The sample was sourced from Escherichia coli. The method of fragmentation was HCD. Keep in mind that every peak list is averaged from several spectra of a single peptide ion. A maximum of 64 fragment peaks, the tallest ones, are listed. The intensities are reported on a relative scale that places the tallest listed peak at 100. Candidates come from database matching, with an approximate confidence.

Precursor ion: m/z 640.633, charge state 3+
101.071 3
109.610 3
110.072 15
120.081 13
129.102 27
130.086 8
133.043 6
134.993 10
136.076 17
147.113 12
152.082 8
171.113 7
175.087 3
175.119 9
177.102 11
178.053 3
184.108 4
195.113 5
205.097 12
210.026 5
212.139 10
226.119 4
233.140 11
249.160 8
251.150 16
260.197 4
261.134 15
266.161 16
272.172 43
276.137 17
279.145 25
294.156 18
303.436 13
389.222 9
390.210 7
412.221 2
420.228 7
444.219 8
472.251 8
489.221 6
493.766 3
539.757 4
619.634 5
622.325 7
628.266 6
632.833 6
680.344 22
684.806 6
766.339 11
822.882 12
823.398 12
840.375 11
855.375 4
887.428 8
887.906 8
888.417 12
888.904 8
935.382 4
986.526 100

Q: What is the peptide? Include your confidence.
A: M[Oxidation]KLYIYDHC[Carbamidomethyl]PYC[Carbamidomethyl]LK
Match confidence: secure

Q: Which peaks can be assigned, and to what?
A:
110.072,immonium H
129.102,y1-H2O
130.086,y1-NH3
133.043,immonium C(cam)
136.076,immonium Y
147.113,y1
195.113,b3(2+)
212.139,b2-CH4SO
260.197,y2
276.137,b2
389.222,b3
420.228,y3
489.221,y7(2+)
628.266,y9(2+)
680.344,y5
684.806,y10(2+)
766.339,y11(2+)
822.882,y12(2+)
823.398,y12(2+) 13C
840.375,y6

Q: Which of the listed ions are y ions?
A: y1, y2, y3, y5, y6, y7, y9, y10, y11 and y12.

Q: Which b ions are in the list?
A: b2 and b3.